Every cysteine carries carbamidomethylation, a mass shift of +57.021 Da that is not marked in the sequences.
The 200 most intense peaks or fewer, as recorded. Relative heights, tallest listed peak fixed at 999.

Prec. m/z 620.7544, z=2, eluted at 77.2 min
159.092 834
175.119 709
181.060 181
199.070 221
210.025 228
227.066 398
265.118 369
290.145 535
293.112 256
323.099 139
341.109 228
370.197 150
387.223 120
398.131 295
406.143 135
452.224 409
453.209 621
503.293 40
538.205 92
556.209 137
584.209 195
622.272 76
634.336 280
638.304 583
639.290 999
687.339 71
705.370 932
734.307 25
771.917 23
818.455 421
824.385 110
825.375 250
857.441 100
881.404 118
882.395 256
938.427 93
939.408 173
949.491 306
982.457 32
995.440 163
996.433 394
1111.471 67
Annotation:
y1 175.119
y2 290.145
y3 453.209
y4 639.290
y5 825.375
y6 882.395
y7 939.408
y8 996.433
y9 1111.471
b2-H2O 227.066
b4-H2O 341.109
b5-H2O 398.131
b6-H2O 584.209
imm. W 159.092
Match: EDGGGWWYN(+0.98)R
Match confidence: 99%
Competing matches: -
Modifications: deamidation on N9; Explained intensity: 51%; Measured neutral mass: 1239.494 Da

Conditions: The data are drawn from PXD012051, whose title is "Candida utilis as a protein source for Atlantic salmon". Organism of origin: Salmo salar. The enzyme used for digestion was trypsin. Measured on Q Exactive.